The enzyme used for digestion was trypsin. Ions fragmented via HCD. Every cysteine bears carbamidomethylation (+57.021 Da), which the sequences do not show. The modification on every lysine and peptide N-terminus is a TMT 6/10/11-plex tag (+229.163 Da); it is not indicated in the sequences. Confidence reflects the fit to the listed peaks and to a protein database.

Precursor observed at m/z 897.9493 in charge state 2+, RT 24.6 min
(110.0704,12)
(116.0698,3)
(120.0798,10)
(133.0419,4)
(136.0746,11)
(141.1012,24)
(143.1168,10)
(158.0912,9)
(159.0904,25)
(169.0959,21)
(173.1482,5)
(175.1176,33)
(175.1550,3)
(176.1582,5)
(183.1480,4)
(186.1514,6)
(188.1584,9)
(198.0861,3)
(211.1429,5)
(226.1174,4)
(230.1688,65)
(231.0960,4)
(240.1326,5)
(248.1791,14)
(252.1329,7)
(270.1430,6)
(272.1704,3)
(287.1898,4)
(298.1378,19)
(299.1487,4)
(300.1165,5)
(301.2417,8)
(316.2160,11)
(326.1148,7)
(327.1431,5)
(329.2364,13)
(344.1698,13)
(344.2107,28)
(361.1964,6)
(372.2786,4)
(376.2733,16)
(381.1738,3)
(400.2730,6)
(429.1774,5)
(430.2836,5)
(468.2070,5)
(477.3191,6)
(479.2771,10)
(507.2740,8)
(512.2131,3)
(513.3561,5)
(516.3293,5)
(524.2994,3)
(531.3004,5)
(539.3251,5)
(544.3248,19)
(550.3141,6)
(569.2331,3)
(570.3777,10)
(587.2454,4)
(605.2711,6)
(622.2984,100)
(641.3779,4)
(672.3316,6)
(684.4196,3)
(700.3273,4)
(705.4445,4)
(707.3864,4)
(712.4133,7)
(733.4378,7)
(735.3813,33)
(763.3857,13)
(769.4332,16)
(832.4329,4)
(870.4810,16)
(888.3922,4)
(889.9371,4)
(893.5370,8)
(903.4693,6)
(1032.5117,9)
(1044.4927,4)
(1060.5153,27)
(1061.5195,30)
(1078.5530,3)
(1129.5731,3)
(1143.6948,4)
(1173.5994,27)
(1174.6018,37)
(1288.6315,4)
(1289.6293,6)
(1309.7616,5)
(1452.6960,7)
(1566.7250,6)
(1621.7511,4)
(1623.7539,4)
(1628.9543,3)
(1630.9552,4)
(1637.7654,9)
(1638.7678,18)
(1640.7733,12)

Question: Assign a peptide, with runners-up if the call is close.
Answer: NYDIPAEMTGLWR [high, 99%]

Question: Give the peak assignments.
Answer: 136.0746 = Imm-Y | 158.0912 = y1-NH3 | 159.0904 = Imm-W | 175.1176 = y1 | 230.1688 = tag ion | 298.1378 = internal PAE | 316.2160 = a1 | 344.1698 = y2-NH3 | 344.2107 = b1 | 361.1964 = y2 | 429.1774 = internal PAEM | 479.2771 = a2 | 507.2740 = b2 | 531.3004 = y4 | 587.2454 = internal PAEMTG | 605.2711 = b3-NH3 | 622.2984 = b3 | 707.3864 = a4 | 735.3813 = b4 | 763.3857 = y6 | 832.4329 = b5 | 903.4693 = b6 | 1032.5117 = b7 | 1060.5153 = y9 | 1061.5195 = y9 iso1 | 1173.5994 = y10 | 1174.6018 = y10 iso1 | 1288.6315 = y11 | 1289.6293 = y11 iso1

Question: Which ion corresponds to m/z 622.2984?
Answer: Ion: b3. m/z: 622.2984. Corresponds to the first 3 residues (NYD), charge 1+.

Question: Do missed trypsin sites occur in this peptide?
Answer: The peptide contains none.